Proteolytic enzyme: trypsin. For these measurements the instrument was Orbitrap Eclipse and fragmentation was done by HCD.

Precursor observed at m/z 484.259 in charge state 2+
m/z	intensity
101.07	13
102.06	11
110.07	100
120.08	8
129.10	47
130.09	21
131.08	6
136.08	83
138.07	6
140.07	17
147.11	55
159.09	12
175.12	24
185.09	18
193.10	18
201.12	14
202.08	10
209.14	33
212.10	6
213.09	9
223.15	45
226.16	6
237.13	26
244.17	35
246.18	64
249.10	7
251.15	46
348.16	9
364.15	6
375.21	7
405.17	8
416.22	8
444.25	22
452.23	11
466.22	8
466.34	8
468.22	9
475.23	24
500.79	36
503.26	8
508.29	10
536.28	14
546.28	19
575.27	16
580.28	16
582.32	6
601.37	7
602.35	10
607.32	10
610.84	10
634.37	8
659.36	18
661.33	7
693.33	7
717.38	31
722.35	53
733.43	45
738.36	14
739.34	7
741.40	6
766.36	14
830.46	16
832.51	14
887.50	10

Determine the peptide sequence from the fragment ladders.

The precursor ion at m/z 484.259 carries charge 2+, so its neutral mass is 966.503 Da.

y ladder, read from the C-terminal end, beginning with water plus a proton (19.018):
y1 147.11: +128.09 = K
y2 246.18: +99.07 = V
y 602.35: +356.17 = a gap, left open
y 717.38: +115.03 = D
y 830.46: +113.08 = L/I
Going from the last y ion to the whole peptide (MH+): 137.05 = H

b ladder (N-terminus first), start = proton (1.007):
b2 251.15: +250.14 = a gap that fits H + L/I (order open)
b 536.28: +285.13 = a gap that fits E + R, or V + W (order open)
b 607.32: +71.04 = A
b 722.35: +115.03 = D
Step from the last b ion to MH+ less water: 227.15 = a gap that fits A + R, or K + V (order open)

Across the two ladders, b 536.28 to the complement of y 602.35: 170.11 = a gap that fits A + V, or G + L/I (order open)

Partial sequence: HLD<gap 170.11>ADVK. Each L may be isoleucine.

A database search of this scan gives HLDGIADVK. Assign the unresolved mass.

170.11 = GI (calculated 170.106)
Whole peptide: calculated 966.513 Da, measured 966.503.

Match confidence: 90%
Peak annotations: 147.11 y1 +K; 246.18 y2 +V; 602.35 y6; 717.38 y7 +D; 830.46 y8 +L; 251.15 b2 +HL; 212.10 b4++ +DG; 536.28 b5 +I; 607.32 b6 +A; 722.35 b7 +D; 129.10 y1-H2O; 130.09 y1-NH3; 348.16 b3-H2O; 223.15 a2; 508.29 a5; 110.07 imm. H